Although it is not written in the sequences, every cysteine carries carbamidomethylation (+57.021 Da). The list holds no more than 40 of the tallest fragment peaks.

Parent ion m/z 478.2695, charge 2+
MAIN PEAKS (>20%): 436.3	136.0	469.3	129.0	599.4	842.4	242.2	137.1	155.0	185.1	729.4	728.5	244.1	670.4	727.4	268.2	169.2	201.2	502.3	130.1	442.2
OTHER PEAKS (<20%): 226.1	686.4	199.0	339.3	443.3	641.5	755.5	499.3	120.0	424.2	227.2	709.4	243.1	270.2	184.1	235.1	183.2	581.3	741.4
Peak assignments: 155.0 = y1; 268.2 = y2; 339.3 = y3; 436.3 = y4; 599.4 = y5; 244.1 = b2; 581.3 = y5-H2O; 226.1 = b2-H2O; 502.3 = b4-H2O; 670.4 = b6-H2O; 469.3 = prec-H2O 2+; 136.0 = imm(Y)
Assignment: QDLYPALK[Label:13C(6)15N(2)] [99%]
Elemental formula: C38[13C]6H70N8[15N]2O13
Mass error: -2.2 ppm
Matched intensity: 41%
Backbone bonds with an ion: 6 of 7
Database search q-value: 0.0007
Protein's organism: Homo sapiens

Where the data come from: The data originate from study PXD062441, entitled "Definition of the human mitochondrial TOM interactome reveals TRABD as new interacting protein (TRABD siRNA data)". Taxonomy: Homo sapiens. Sample details: strain: HEK293 Flp-In T-REx; material: whole cell lysate; medium: SILAC DMEM high glucose with 10% dialyzed FBS; time: 72 h after siRNA transfection; silac mix: TRABD siRNA versus non-targeting siRNA. Digestion of the proteins employed trypsin. Tandem mass spectra were obtained on Orbitrap Ascend by means of HCD fragmentation. Fragment tolerance: 0.5 m/z.